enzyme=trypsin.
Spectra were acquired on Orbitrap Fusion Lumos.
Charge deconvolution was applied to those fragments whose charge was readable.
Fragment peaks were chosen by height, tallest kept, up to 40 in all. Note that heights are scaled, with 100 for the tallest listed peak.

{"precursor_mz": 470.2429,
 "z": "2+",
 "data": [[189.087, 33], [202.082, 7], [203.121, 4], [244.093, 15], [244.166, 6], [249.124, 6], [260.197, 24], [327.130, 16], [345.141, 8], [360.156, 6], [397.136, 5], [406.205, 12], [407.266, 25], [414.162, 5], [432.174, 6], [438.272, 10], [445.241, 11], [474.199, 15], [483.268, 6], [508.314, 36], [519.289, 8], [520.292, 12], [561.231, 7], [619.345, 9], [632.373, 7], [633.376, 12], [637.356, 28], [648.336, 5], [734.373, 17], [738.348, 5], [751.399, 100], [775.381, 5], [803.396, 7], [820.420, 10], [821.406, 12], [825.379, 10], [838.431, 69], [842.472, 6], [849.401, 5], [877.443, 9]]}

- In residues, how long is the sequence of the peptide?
  A total of 8 residues.

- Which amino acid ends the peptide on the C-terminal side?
  Lysine (K).

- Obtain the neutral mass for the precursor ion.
  938.471 Da, found by subtracting 1.00728 from the m/z and multiplying the difference by 2.

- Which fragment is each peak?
  189.087 (b2), 202.082 (internal SN), 244.093 (internal NE), 249.124 (internal TF), 260.197 (y2), 327.130 (internal NET-H2O), 345.141 (internal NET), 407.266 (y3), 414.162 (b4-H2O), 432.174 (b4), 508.314 (y4), 619.345 (y5-H2O), 637.356 (y5), 734.373 (y6-NH3), 751.399 (y6), 820.420 (y7-H2O), 821.406 (y7-NH3), 838.431 (y7)

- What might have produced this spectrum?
  * TSNETFLK	secure

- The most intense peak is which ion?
  The ion y6 gives the peak at m/z 751.399; it corresponds to the last 6 residues (NETFLK), charge 1+.

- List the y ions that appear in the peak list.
  y2, y3, y4, y5, y6 and y7.

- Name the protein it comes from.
  ARF guanine-nucleotide exchange factor 2 (GEA2, P39993), residues 1376 to 1383.

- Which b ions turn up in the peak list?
  b2 and b4.